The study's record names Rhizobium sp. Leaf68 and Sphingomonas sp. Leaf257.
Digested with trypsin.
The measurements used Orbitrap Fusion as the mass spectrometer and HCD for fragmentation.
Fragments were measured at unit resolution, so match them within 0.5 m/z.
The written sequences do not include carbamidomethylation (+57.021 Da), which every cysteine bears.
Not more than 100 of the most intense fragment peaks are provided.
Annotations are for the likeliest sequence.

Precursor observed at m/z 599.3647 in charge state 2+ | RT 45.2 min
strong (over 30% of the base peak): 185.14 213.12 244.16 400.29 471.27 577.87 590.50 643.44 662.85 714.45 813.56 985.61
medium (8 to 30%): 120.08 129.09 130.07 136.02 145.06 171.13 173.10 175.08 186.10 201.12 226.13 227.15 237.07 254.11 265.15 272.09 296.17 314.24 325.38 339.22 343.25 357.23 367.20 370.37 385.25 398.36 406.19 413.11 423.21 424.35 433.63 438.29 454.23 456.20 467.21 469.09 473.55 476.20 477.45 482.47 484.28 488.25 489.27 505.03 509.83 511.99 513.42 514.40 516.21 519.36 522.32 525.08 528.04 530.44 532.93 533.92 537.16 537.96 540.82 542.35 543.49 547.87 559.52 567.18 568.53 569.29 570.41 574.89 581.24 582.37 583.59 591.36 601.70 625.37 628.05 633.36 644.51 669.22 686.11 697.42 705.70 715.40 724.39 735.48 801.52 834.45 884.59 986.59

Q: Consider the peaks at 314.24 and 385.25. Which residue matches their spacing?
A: The gap comes to 71.01. The residue that fits is alanine (A), residue mass 71.04.

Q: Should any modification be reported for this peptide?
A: The answer is no.

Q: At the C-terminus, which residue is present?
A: K (lysine).

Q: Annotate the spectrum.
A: 244.16 y2+ | 343.25 y3+ | 471.27 y4+ | 542.35 y5+ | 643.44 y6+ | 714.45 y7+ | 813.56 y8+ | 884.59 y9+ | 985.61 y10+ | 213.12 b2+ | 314.24 b3+ | 385.25 b4+ | 484.28 b5+ | 129.09 y1-H2O+ | 226.13 y2-H2O+ | 227.15 y2-NH3+ | 625.37 y6-H2O+ | 697.42 y7-NH3+ | 296.17 b3-H2O+ | 367.20 b4-H2O+ | 185.14 a2+ | 357.23 a4+ | 590.50 p-H2O++ | 644.51 y6+ M+1 | 715.40 y7+ M+1 | 986.59 y10+ M+1

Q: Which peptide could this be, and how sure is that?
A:
1) LVTAVATAQVPK [99%]

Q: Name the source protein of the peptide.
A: Methylcrotonoyl-CoA carboxylase (N4G62_15005, A0ABU5LTR9, Sphingomonas sanguinis), residues 399 to 410; number of other genes with the same peptide: 4.